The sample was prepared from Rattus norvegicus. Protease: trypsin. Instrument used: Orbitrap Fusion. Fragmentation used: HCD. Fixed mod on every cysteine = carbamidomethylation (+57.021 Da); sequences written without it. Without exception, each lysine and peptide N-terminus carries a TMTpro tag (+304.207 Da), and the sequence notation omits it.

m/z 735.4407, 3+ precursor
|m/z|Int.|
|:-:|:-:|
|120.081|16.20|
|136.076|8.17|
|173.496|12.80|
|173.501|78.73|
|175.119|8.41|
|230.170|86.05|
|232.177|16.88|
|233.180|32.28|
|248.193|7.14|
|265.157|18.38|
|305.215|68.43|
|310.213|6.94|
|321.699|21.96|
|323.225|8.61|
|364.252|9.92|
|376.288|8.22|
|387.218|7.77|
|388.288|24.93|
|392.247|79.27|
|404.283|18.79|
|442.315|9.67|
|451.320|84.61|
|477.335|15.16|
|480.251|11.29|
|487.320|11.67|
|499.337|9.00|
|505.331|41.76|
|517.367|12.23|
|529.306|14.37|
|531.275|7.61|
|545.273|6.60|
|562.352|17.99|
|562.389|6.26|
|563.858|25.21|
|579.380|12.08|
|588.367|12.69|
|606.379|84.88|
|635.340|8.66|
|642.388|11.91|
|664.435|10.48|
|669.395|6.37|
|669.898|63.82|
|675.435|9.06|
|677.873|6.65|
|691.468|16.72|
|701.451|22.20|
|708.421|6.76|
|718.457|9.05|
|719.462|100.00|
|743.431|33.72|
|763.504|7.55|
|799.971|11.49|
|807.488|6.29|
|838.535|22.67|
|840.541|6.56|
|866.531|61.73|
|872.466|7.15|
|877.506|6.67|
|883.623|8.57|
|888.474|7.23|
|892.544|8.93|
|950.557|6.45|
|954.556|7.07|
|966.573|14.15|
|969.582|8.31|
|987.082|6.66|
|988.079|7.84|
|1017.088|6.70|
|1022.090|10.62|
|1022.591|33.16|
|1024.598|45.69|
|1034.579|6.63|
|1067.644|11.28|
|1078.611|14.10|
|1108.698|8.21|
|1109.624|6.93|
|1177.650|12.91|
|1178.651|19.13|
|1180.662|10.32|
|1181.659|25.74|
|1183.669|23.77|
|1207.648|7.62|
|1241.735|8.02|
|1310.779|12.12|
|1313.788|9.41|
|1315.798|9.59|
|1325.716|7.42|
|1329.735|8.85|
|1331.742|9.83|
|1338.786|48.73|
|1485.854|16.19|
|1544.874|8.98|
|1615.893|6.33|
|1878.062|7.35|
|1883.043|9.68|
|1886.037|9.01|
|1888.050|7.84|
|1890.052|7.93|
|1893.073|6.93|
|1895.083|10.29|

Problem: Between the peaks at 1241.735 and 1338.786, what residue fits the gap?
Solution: The separation is 97.051, consistent with proline (P) at residue mass 97.053.

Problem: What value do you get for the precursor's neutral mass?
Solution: The m/z less the proton mass (1.00728), all multiplied by 3, is 2203.300 Da.

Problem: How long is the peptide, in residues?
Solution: It contains 11 residues.

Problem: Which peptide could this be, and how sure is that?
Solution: SITLFPDENKK 0.99

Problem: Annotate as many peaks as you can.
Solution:
120.081,imm. F
305.215,intact tag
364.252,a1
392.247,b1
442.315,y2++
451.320,y1
477.335,a2
487.320,b2-H2O
499.337,y3++
505.331,b2
563.858,y4++
588.367,b3-H2O
606.379,b3
669.898,y6++
691.468,a4
701.451,b4-H2O
719.462,b4
743.431,y7++
799.971,y8++
838.535,a5
866.531,b5
877.506,b10++
883.623,y2
888.474,internal PDENK
1078.611,b7
1108.698,y4-H2O
1207.648,b8
1241.735,y5
1338.786,y6
1485.854,y7

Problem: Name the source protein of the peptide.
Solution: Ryanodine receptor 2 (Ryr2, B0LPN4), residues 1729 to 1739; number of other genes with the same peptide: 1.

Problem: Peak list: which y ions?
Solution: y1, y2, y3, y4, y5, y6, y7 and y8.

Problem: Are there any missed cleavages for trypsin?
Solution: Count: 1. Location: after K10.

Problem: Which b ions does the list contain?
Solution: b1, b2, b3, b4, b5, b7, b8 and b10.